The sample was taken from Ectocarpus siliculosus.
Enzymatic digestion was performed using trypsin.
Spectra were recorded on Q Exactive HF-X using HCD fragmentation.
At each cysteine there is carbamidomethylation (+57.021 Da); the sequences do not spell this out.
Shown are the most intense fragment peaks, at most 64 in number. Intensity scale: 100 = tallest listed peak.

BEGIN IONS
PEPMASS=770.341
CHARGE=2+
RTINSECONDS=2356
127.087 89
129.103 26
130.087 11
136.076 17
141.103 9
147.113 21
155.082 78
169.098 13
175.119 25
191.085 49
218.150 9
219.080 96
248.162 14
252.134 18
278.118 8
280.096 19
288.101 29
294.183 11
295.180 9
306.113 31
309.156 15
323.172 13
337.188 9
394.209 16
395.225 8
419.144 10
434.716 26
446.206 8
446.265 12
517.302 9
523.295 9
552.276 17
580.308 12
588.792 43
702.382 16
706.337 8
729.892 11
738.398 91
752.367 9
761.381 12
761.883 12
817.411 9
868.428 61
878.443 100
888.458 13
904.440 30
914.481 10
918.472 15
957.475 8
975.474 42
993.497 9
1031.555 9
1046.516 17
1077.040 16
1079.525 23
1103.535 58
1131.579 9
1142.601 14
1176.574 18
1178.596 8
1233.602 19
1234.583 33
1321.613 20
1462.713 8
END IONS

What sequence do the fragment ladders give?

Precursor neutral mass is 1538.667 Da (m/z 770.341, charge state 2+).

Reading from the C-terminal end, the y series starts at water plus a proton (19.018):
y1 147.113: +128.095 = K
y2 218.150: +71.037 = A
y4 446.265: +228.115 = tentatively D + L/I, or E + V, order unknown
y5 517.302: +71.037 = A
y7 702.382: +185.080 = tentatively A + N, or G + Q, order unknown
y8 817.411: +115.029 = D
y9 904.440: +87.029 = S
y10 975.474: +71.034 = A
y11 1046.516: +71.042 = A
y12 1103.535: +57.019 = G
y13 1234.583: +131.048 = M
y14 1321.613: +87.030 = S
How far from the last y ion to MH+? 218.06 = tentatively A + M(+15.99), or M + S, order unknown

We read the b series from the N-terminus, starting from a proton (1.007):
b2 219.080: +218.073 = tentatively A + M(+15.99), or M + S, order unknown
b3 306.113: +87.033 = S

Sequence with mass gaps: <gap 218.073>SMGAASD<gap 185.080>A<gap 228.115>AK.

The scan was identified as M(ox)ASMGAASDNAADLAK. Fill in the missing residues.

218.073: M(ox)A, 218.073 by calculation
185.080: NA, 185.080 by calculation
228.115: DL, 228.111 by calculation
Calculated mass 1538.670 Da; observed 1538.667 Da.

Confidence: almost certain
Peak annotations: 147.11 y1 | 218.15 y2 | 446.27 y4 | 517.30 y5 | 702.38 y7 | 817.41 y8 | 904.44 y9 | 975.47 y10 | 1046.52 y11 | 1103.54 y12 | 552.28 y12 2+ | 1234.58 y13 | 1321.61 y14 | 219.08 b2 | 306.11 b3 | 129.10 y1-H2O | 130.09 y1-NH3 | 957.48 y10-H2O | 155.08 b2-CH4SO | 288.10 b3-H2O | 419.14 b4-H2O | 191.09 a2 | 278.12 a3